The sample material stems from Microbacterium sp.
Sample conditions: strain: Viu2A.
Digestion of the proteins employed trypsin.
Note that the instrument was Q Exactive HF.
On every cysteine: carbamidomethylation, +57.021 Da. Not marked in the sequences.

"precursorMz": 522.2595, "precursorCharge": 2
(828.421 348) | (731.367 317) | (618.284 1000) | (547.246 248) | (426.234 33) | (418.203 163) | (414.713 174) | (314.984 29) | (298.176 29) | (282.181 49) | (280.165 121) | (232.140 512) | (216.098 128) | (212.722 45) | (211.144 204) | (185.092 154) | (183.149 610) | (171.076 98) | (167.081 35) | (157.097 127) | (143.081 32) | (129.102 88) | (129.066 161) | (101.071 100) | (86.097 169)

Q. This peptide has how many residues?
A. 11 residues long.

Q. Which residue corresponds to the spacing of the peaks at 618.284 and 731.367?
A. Taking the difference yields 113.083, in agreement with leucine or isoleucine (L/I), residue mass 113.084.

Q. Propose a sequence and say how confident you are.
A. GASPIAEADGR
Match confidence: 99%

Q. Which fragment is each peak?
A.
m/z 86.097: Imm-L/I
m/z 101.071: a2
m/z 129.066: b2
m/z 157.097: internal-SP-28
m/z 167.081: internal-SP-18
m/z 183.149: internal-PI-28
m/z 185.092: internal-SP
m/z 211.144: internal-PI
m/z 216.098: b3
m/z 232.140: y2
m/z 280.165: internal-SPI-18
m/z 282.181: internal-PIA
m/z 298.176: internal-SPI
m/z 414.713: y8^2+
m/z 418.203: y4
m/z 426.234: b5
m/z 547.246: y5
m/z 618.284: y6
m/z 731.367: y7
m/z 828.421: y8

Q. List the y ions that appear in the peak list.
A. y2, y4, y5, y6, y7 and y8.